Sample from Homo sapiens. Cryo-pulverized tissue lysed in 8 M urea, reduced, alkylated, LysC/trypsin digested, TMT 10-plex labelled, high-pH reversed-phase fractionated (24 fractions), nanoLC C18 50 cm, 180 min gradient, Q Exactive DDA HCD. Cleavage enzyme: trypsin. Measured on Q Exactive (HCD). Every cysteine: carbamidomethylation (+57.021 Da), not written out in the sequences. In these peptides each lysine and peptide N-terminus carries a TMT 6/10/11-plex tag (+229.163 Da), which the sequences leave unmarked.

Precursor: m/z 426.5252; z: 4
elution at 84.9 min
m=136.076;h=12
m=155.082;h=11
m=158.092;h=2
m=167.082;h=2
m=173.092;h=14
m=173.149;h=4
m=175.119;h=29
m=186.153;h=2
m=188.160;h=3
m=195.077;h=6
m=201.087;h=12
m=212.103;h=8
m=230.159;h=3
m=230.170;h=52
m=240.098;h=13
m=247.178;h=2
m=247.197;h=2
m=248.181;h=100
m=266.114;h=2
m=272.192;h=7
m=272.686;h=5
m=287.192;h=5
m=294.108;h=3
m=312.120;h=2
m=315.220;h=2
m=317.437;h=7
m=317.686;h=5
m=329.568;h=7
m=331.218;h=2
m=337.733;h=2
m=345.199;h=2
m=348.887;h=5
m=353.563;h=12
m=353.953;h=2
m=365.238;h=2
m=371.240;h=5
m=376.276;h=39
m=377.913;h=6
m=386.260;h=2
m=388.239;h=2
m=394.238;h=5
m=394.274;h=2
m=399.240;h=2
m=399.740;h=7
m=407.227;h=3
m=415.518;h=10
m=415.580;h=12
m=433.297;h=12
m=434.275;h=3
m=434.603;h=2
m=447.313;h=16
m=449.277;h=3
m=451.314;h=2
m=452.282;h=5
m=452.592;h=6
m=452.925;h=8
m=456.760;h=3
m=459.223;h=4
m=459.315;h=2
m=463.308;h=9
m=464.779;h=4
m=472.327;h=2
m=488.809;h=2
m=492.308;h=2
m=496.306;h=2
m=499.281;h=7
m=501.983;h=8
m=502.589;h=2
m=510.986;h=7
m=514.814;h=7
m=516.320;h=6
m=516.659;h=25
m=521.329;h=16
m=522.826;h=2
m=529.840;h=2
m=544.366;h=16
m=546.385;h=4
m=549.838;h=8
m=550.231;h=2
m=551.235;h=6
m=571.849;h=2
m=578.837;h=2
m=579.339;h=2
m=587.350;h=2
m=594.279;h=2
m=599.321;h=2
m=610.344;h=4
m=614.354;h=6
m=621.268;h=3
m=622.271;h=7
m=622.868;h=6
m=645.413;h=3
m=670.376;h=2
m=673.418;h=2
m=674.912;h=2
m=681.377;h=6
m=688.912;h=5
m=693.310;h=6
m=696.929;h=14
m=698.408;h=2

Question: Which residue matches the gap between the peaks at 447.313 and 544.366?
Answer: The gap is 97.053, which matches proline (P), residue mass 97.053.

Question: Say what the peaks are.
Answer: whole tag = 230.170, y1+ = 376.276, y3+ = 544.366, b5-NH3++ = 521.329, y2+ = 447.313, b5+++ = 353.563, y3++ = 272.686, y4+ = 645.413, b2++ = 337.733, b3++ = 394.274, b4+++ = 315.220, b5++ = 529.840, b4++ = 472.327, b6-NH3++ = 571.849

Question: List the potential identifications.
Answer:
#1 KSIRDTPAK [0.99]

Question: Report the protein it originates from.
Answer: Nucleophosmin (NPM1, P06748), residues 194 to 202.

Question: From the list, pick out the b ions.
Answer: b2, b3, b4 and b5.